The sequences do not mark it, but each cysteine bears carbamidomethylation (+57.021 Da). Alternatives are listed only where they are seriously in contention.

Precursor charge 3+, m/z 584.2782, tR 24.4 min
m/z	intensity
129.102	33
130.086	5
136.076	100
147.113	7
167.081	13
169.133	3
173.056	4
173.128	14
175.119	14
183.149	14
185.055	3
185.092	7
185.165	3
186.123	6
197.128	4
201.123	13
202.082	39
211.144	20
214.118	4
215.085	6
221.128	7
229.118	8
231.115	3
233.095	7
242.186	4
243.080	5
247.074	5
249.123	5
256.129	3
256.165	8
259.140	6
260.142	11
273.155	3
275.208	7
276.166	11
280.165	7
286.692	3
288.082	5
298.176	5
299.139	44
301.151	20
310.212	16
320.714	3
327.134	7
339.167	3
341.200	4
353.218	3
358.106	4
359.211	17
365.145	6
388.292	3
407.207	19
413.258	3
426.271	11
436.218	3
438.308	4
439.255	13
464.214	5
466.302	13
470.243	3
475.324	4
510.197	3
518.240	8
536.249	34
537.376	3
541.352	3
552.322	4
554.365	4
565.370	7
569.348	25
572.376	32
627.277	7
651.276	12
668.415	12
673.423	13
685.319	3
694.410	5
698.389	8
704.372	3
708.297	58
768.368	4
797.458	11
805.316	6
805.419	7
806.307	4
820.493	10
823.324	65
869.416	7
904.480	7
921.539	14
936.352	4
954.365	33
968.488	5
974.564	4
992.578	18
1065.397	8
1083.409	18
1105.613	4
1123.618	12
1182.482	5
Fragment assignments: 175.119 y1, 259.140 y2-NH3, 260.142 b2, 276.166 y2, 288.082 int(DGD), 310.212 int(VPL), 341.200 b3-H2O, 359.211 b3, 407.207 y3, 438.308 int(KVPL), 439.255 int(PLVE), 518.240 y4-H2O, 536.249 y4, 541.352 a5, 552.322 b5-NH3, 569.348 b5, 651.276 y5, 668.415 b6, 685.319 int(PLVEMD), 708.297 y6, 797.458 b7, 805.316 y7-H2O, 823.324 y7, 936.352 y8-H2O, 954.365 y8, 1065.397 y9-H2O, 1083.409 y9, 1182.482 y10
Likeliest peptide: MKVPLVEMDGDEMTR 99%
Chemical formula: C72H123N19O25S3 | Calculated mass: 1749.8100 Da | Bonds covered: 12 of 14 | Species: Acetivibrio thermocellus | Measured neutral mass: 1749.813 Da | Order not fixed by the main ion series: M1-K2, P4-L5
Likely co-fragmented peptide: YYSNVMATFTPSLKK/3 at m/z 583.97, with 147.113 y1, 275.208 y2, 327.134 b2, 388.292 y3, 475.324 y4, 572.376 y5, 627.277 b5, 673.423 y6, 820.493 y7, 921.539 y8, 992.578 y9, 1123.618 y10

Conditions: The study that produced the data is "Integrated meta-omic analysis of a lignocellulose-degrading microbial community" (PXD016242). Sample conditions: organism: SEM1b microbial consortium (Ruminiclostridium thermocellum, Coprothermobacter proteolyticus, Methanothermobacter thermautotrophicus and others); material: cells from culture; medium: spruce cellulose medium; time: 13 h. Digestion was done with trypsin. MS/MS on Q Exactive, fragmentation by HCD.